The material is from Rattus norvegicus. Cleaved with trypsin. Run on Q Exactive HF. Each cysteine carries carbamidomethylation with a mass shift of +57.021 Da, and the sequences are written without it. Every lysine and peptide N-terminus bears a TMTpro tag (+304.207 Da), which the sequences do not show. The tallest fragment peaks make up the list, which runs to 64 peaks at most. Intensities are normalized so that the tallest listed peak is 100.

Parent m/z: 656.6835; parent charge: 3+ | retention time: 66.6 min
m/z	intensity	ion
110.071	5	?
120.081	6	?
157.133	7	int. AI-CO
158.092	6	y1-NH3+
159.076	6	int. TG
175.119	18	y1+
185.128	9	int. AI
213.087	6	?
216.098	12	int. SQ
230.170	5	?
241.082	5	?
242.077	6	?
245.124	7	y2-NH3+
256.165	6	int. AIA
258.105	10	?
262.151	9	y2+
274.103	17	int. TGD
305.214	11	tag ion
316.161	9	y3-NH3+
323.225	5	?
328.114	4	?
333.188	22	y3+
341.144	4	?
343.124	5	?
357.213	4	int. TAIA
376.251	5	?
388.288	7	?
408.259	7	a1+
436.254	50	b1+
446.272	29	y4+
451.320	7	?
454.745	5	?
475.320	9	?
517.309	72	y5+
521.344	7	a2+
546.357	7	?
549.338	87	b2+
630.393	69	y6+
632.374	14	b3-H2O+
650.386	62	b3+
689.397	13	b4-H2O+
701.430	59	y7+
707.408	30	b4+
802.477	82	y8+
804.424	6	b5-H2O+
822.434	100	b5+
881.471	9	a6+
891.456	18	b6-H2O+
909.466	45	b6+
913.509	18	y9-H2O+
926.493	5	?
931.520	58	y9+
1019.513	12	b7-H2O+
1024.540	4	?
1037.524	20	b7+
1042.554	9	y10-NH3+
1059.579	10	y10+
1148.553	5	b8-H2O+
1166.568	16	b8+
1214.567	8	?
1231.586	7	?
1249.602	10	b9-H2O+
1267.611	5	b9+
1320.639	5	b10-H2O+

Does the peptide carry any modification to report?
No.

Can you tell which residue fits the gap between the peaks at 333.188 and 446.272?
It works out to 113.084, which fits leucine or isoleucine (L/I) (residue mass 113.084).

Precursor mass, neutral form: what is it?
Using (m/z − 1.00728) × 3, the mass is 1967.029 Da.

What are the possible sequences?
MITGDSQETAIAIASR (0.99)

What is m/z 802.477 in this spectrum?
m/z 802.477 is due to y8+, that is, the last 8 residues (TAIAIASR), charge 1+.